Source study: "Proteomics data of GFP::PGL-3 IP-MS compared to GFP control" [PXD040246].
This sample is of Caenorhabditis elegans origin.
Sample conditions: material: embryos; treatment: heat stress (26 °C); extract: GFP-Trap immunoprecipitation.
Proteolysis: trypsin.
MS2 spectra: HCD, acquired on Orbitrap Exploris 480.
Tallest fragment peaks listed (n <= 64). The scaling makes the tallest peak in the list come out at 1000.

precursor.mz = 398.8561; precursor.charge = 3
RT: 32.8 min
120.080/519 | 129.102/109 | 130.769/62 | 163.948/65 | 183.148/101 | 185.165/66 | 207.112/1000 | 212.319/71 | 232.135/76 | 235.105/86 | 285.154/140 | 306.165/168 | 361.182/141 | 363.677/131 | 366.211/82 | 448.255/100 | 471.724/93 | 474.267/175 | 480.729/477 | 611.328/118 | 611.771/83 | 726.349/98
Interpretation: SFSFDHLE(cam)R
Estimated confidence: moderate, 70%
Alternative assignments: none close
Peak annotations:
120.080/519 imm F | 129.102/109 ? | 130.769/62 ? | 163.948/65 ? | 183.148/101 ? | 185.165/66 ? | 207.112/1000 a2+ | 212.319/71 ? | 232.135/76 ? | 235.105/86 b2+ | 285.154/140 ? | 306.165/168 y4++ | 361.182/141 y2+ | 363.677/131 y5++ | 366.211/82 ? | 448.255/100 ? | 471.724/93 y7-H2O++ | 474.267/175 y3+ | 480.729/477 y7++ | 611.328/118 y4+ | 611.771/83 ? | 726.349/98 y5+